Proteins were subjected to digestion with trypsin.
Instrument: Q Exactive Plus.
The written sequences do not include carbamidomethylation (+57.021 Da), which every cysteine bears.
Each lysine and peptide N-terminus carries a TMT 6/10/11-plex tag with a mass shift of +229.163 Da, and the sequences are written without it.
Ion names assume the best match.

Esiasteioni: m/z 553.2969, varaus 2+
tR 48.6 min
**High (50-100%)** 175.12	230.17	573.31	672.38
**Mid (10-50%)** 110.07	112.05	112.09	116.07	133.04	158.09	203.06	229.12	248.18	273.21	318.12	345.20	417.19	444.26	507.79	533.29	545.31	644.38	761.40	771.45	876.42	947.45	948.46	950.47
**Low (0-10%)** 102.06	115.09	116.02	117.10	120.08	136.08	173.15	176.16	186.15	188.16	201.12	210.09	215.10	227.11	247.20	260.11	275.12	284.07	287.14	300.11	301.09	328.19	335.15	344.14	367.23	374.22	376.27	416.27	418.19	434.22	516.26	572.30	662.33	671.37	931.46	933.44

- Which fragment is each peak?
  {"y1": 175.12, "y2": 335.15, "y3": 434.22, "y4": 533.29, "y5": 662.33, "y6": 761.40, "b1": 345.20, "b2": 444.26, "b3": 573.31, "b4": 672.38, "b5": 771.45, "y1-NH3": 158.09, "y2-NH3": 318.12, "y3-NH3": 417.19, "y4-NH3": 516.26, "a2": 416.27, "a3": 545.31, "a4": 644.38, "int. VE-CO": 201.12, "int. VE": 229.12, "int. VC": 260.11, "int. VEV": 328.19, "immonium E": 102.06, "immonium R-NH3": 112.09, "immonium C(cam)": 133.04, "intact tag": 230.17}

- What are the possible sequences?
  DVEVVCR (99%)

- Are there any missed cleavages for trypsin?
  None.

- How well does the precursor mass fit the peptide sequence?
  The m/z should be 553.2973 in theory, so the error is -0.7 ppm.